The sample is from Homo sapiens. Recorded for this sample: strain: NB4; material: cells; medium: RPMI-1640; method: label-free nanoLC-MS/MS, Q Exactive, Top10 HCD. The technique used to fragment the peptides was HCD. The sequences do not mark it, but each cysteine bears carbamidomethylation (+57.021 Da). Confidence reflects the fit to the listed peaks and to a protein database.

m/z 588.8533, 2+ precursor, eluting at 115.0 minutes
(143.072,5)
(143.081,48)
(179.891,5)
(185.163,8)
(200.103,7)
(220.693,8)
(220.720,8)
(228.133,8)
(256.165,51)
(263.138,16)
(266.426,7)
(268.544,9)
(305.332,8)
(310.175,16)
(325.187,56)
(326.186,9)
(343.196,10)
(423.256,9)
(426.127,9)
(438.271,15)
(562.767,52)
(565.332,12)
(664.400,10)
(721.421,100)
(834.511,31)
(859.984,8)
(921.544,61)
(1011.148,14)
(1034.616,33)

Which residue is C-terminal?
Lysine, written K.

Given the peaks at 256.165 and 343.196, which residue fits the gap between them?
The match is serine (S): gap 87.031, residue mass 87.032.

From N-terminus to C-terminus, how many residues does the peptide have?
The peptide has 11 residues.

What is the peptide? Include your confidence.
[Carbamyl]-VLSLGVAALYK 99%

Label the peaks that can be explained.
y2 (310.175) | y3 (423.256) | y5 (565.332) | y6 (664.400) | y7 (721.421) | y8 (834.511) | y9 (921.544) | y10 (1034.616) | b1 (143.081) | b2 (256.165) | b3 (343.196) | b3-18 (325.187) | b4-18 (438.271) | int GVA (228.133)

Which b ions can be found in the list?
b1, b2 and b3.

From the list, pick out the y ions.
y2, y3, y5, y6, y7, y8, y9 and y10.

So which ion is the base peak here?
Ion: y7. m/z: 721.421. Corresponds to the last 7 residues (GVAALYK), charge 1+.

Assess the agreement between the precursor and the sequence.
+0.5 ppm, based on a calculated m/z of 588.8530.